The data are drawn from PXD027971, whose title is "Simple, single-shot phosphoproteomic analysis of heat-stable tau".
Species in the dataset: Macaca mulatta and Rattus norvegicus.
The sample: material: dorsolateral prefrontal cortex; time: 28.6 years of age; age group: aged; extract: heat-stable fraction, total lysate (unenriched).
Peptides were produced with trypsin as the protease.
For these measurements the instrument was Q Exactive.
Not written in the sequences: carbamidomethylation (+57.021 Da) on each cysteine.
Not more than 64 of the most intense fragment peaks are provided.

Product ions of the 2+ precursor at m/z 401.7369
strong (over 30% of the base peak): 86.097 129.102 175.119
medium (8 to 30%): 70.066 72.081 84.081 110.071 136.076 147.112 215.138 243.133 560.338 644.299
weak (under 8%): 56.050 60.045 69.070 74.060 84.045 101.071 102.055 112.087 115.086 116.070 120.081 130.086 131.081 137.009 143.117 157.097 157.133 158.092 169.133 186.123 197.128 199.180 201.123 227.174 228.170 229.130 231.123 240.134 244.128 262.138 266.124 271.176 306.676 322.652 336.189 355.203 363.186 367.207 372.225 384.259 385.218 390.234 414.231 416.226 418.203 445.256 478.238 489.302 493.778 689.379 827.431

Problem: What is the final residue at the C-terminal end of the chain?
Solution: That is lysine (K).

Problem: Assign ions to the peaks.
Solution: 72.081: imm. V, 84.045: imm. E-H2O, 84.081: imm. K-NH3, 86.097: imm. L/I, 102.055: imm. E, 129.102: y1-H2O, 130.086: y1-NH3, 147.112: y1, 215.138: a2, 243.133: b2, 244.128: y2-H2O, 262.138: y2, 336.189: y6-H2O^2, 372.225: y3-H2O, 390.234: y3, 414.231: int. AVKD, 489.302: y4, 560.338: y5, 689.379: y6

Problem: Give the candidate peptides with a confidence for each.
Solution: LEAVKDK (confidence 99%)

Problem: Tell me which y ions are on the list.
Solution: y1, y2, y3, y4, y5 and y6.

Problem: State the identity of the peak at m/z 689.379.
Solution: What appears at m/z 689.379 is y6, namely the last 6 residues (EAVKDK), charge 1+.